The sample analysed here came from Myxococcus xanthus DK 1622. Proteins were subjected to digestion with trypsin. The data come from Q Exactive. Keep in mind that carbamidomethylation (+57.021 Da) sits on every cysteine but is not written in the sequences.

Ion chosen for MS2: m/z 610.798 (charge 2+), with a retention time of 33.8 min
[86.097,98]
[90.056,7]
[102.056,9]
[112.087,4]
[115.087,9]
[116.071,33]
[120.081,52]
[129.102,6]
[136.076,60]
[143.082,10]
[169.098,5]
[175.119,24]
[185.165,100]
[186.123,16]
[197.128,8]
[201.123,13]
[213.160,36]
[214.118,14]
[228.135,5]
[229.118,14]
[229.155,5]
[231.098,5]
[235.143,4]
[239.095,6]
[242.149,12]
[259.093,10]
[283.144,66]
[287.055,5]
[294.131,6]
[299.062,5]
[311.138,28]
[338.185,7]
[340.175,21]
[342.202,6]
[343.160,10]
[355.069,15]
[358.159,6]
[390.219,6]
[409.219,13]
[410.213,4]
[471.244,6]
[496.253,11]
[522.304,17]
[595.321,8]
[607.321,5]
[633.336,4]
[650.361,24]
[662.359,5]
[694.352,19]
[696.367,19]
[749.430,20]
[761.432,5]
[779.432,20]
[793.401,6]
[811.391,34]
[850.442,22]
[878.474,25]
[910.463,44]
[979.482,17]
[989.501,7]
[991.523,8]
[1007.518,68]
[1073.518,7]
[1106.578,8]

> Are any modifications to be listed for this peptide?
No modifications to list.

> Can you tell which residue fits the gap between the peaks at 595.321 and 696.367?
The distance between the peaks is 101.046, which fits the residue mass of threonine (T), 101.048.

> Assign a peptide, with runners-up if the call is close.
FYVDTVTGYR, probability 99%

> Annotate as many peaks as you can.
112.087 -> imm. R-17, 120.081 -> imm. F, 136.076 -> imm. Y, 175.119 -> y1, 283.144 -> a2, 311.138 -> b2, 338.185 -> y2, 340.175 -> y6-17^2, 410.213 -> b3, 496.253 -> y4, 595.321 -> y5, 696.367 -> y6, 811.391 -> y7, 910.463 -> y8, 1073.518 -> y9
Likely interfering peptide: LVEEVQLAYR (2+, m/z 610.34): 213.160 -> b2, 342.202 -> b3, 409.219 -> y3, 471.244 -> b4, 522.304 -> y4, 650.361 -> y5, 749.430 -> y6, 878.474 -> y7, 1007.518 -> y8, 1106.578 -> y9